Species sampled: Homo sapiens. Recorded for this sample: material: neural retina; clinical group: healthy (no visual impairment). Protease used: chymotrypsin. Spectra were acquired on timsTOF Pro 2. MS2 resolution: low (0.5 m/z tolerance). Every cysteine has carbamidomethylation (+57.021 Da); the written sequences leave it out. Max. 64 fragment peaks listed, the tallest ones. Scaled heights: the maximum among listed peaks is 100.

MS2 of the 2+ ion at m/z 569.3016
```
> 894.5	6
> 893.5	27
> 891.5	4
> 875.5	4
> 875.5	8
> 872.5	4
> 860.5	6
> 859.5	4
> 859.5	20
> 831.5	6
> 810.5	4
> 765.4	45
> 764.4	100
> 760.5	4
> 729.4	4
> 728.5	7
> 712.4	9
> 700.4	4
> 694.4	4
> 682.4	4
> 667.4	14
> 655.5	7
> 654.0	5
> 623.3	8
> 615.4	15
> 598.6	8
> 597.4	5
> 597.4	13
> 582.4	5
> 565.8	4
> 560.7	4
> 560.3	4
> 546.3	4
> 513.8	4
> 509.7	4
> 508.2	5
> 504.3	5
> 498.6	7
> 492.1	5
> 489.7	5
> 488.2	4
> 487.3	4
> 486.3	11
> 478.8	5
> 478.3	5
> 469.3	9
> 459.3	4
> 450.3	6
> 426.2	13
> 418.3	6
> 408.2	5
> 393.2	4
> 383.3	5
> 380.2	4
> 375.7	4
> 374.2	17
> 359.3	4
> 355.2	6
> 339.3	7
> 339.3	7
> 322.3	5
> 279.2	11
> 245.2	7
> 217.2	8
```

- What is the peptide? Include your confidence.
  MLEPKIFPY (prob. 99%)

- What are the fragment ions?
  217.2 (a2+), 245.2 (b2+), 279.2 (y2+), 374.2 (b3+), 408.2 (y3-H2O+), 426.2 (y3+), 582.4 (b5-NH3+), 667.4 (y5+), 694.4 (b6-H2O+), 712.4 (b6+), 764.4 (y6+), 765.4 (y6+ 13C), 831.5 (a7+), 859.5 (b7+), 875.5 (y7-H2O+), 893.5 (y7+), 894.5 (y7+ 13C)

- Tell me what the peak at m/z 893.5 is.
  You are looking at y7+ at m/z 893.5, which corresponds to the last 7 residues (EPKIFPY), charge 1+.